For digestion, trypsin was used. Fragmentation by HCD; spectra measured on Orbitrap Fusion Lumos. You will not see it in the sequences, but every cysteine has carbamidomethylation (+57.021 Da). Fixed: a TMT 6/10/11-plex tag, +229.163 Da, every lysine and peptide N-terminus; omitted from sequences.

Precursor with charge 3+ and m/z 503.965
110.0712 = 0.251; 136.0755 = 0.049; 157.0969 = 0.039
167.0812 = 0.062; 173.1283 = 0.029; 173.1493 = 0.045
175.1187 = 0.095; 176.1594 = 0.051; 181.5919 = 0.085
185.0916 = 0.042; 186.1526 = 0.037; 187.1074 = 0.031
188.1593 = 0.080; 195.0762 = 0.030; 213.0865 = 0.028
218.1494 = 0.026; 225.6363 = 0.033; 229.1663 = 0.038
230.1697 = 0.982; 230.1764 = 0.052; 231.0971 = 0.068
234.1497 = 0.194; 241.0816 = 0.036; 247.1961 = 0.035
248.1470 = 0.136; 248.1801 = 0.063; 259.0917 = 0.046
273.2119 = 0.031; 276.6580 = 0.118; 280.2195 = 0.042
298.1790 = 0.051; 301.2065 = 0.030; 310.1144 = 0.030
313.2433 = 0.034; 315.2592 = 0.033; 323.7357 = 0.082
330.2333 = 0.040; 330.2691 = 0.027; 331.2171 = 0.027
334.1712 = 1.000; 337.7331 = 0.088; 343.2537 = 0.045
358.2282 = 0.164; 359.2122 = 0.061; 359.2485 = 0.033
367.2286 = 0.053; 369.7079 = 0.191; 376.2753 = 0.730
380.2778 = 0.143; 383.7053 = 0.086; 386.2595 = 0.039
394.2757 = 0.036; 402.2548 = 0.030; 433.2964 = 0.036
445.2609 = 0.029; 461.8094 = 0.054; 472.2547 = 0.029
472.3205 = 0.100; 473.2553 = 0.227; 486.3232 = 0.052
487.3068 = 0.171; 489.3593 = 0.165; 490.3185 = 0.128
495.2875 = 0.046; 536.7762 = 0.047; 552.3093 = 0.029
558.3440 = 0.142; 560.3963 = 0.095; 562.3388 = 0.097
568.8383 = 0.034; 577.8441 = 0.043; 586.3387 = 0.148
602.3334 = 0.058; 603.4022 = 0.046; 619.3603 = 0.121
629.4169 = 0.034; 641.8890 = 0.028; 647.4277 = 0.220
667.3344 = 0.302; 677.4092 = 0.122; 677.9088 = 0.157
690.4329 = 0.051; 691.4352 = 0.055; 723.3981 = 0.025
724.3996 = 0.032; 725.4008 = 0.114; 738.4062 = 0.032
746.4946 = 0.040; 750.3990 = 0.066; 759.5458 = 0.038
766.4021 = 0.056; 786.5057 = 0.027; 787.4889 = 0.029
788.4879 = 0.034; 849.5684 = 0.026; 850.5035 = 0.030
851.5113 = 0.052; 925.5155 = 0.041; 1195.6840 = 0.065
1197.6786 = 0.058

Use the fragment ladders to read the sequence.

The precursor ion at m/z 503.965 carries charge 3+, so its neutral mass is 1508.873 Da.

y-ion series, C-terminus onward, starting at 19.018 (water plus a proton):
y1 376.2753: +357.2575 = K(+229.16)
y2 433.2964: +57.0211 = G
y3 490.3185: +57.0221 = G
y4 603.4022: +113.0837 = L/I
y5 690.4329: +87.0307 = S
y6 787.4889: +97.0560 = P
MH+ minus the last y ion: 722.39 = residues left unassigned

b series (read from the N-terminus; start 1.007, a proton):
b1 359.2122: +358.2049 = E with the terminal +229.16
b2 473.2553: +114.0431 = N
b3 586.3387: +113.0834 = L/I
b4 723.3981: +137.0594 = H

Peptide matched to the spectrum: ENIHPSLGGK, computed mass 1508.872 Da. These steps cannot tell L from I.

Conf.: 99%
What each peak is:
110.0712 → immonium H
230.1697 → tag ion
331.2171 → a(1)
359.2122 → b(1)
359.2485 → y(1)-NH3
376.2753 → y(1)
433.2964 → y(2)
445.2609 → a(2)
473.2553 → b(2)
490.3185 → y(3)
558.3440 → a(3)
586.3387 → b(3)
603.4022 → y(4)
690.4329 → y(5)
723.3981 → b(4)
787.4889 → y(6)